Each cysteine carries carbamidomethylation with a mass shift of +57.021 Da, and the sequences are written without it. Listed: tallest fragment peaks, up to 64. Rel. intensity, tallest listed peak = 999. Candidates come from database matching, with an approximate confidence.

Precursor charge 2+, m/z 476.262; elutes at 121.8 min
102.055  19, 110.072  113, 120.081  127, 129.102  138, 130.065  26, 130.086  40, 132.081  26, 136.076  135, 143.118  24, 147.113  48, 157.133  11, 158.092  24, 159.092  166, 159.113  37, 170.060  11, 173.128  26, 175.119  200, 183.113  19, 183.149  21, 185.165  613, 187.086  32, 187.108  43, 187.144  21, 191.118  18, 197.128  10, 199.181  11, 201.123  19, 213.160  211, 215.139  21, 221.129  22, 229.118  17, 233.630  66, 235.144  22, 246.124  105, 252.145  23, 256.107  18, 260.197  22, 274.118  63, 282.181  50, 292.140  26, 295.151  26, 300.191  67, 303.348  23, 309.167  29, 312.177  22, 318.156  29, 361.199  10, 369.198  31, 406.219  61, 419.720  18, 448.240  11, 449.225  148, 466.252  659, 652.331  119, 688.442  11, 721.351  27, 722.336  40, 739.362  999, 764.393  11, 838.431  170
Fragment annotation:
* 175.119 = y1+ +R
* 312.177 = y2+ +H
* 369.198 = y3+ +G
* 466.252 = y4+ +P
* 233.630 = y4++
* 652.331 = y5+ +W
* 739.362 = y6+ +S
* 838.431 = y7+ +V
* 419.720 = y7++
* 213.160 = b2+ +IV
* 300.191 = b3+ +S
* 158.092 = y1-NH3+
* 295.151 = y2-NH3+
* 448.240 = y4-H2O+
* 449.225 = y4-NH3+
* 318.156 = y5-NH3++
* 721.351 = y6-H2O+
* 722.336 = y6-NH3+
* 282.181 = b3-H2O+
* 185.165 = a2+
* 159.113 = internal VS-CO
* 187.108 = internal VS
* 246.124 = internal SW-CO
* 256.107 = internal SW-H2O
* 274.118 = internal SW
* 292.140 = internal PGH
* 110.072 = imm(H)
* 159.092 = imm(W)
Potential peptides:
1. IVSWPGHR [0.99]
PTMs: none
Calculated monoisotopic mass: 950.5086 Da
Neutral mass: 950.509 Da
Cleavage: one end was not made by the enzyme

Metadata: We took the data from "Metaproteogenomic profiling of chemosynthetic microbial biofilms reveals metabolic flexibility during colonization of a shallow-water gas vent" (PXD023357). Conditions of this sample: organism: microbial mat metagenome (Epsilon- and Gammaproteobacteria); material: filamentous microbial biofilm; setting: shallow-water marine gas vent, about 3 m depth; extract: total protein, Laemmli buffer and urea, in-gel trypsin digest; method: label-free nanoLC-MS/MS, C18, Q Exactive HF, data-dependent acquisition. Protein digestion was performed with trypsin.